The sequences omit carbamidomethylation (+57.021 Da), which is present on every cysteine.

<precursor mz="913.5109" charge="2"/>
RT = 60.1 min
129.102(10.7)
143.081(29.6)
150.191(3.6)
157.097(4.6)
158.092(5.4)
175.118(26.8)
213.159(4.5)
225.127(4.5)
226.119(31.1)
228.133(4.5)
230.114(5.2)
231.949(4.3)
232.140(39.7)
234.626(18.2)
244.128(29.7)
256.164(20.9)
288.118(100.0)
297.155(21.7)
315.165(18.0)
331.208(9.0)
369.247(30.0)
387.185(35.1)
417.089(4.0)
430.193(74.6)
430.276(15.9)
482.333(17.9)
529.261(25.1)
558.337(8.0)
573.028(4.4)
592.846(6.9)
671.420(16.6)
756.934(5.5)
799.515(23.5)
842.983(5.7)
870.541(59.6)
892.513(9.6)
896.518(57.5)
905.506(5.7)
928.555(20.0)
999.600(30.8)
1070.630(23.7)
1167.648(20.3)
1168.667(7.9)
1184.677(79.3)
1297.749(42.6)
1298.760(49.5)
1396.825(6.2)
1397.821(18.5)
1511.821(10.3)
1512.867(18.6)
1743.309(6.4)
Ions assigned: TAD internal = 288.118; y11+ = 1184.677; b4+ = 430.193; y12+ isotope = 1298.760; y12+ = 1297.749; y2+ = 232.140; TADV internal = 387.185; b2-H2O+ = 226.119; y9+ = 999.600; b2+ = 244.128; b1+ = 143.081; y1+ = 175.118; b5+ = 529.261; y10+ = 1070.630; y7+ = 799.515; b3-H2O+ = 297.155; VVG internal = 256.164; y11-NH3+ = 1167.648; y8+ = 928.555; b3+ = 315.165; y6+ = 671.420; y4+ = 430.276; VG-CO internal = 129.102; y3+ = 331.208; y5+ = 558.337; y11++ = 592.846; y13+ = 1396.825; y1-NH3+ = 158.092; VG internal = 157.097; IN internal = 228.133; VI internal = 213.159
Sequence: [Carbamyl]-VTADVINAAEKLQVVGR
ID confidence: 99%
Mods: carbamylation on the N-terminus; Elemental formula: C78H136N24O26; Precursor error: +0.8 ppm; Matched intensity: 74%; Backbone bonds with an ion: 16 of 16; Organism: Homo sapiens

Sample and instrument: The sample analysed here came from Homo sapiens. Conditions of this sample: material: lung tissue; clinical group: lung squamous cell carcinoma tumor; method: label-free LC-MS/MS, Q Exactive, basic reversed-phase fractionation; fraction: bRPLC fraction 06. Enzyme: trypsin. Fragmented using HCD.